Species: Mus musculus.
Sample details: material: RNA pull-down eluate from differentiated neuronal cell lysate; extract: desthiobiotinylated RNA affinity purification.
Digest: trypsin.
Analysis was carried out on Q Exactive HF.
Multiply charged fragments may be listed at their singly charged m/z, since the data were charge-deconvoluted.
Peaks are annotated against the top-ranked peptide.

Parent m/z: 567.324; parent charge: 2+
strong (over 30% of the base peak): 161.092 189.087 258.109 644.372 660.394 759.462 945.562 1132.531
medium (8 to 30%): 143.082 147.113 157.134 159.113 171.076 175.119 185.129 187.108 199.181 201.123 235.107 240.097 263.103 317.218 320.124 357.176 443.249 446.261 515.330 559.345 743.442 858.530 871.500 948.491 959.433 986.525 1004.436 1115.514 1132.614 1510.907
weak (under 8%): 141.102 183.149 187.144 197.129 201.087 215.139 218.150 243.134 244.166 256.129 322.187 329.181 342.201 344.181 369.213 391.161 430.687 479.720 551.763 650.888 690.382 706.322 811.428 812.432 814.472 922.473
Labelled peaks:
ion	m/z
y1	147.113
y2	218.150
y3	317.218
y4	446.261
y5	559.345
y6	660.394
y7	759.462
y8	858.530
y9	945.562
b2	189.087
y2-NH3	201.123
y6-NH3++	322.187
b2-H2O	171.076
b3-H2O	258.109
b4-H2O	357.176
a2	161.092
int(SV-CO)	159.113
int(SV)	187.108
int(TL-CO)	187.144
int(TL-H2O)	197.129
int(TL)	215.139
int(LE)	243.134
int(LEV)	342.201
int(TLE)	344.181
int(VTLE)	443.249
ID: TSSVVTLEVAK
P(correct): 0.99
Molecular formula: C49H88N12O18
Calculated mass: 1132.6340 Da
Cleavages seen: 9 of 10
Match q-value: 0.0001
Protein's organism: Mus musculus
Order taken from the database: T1-S2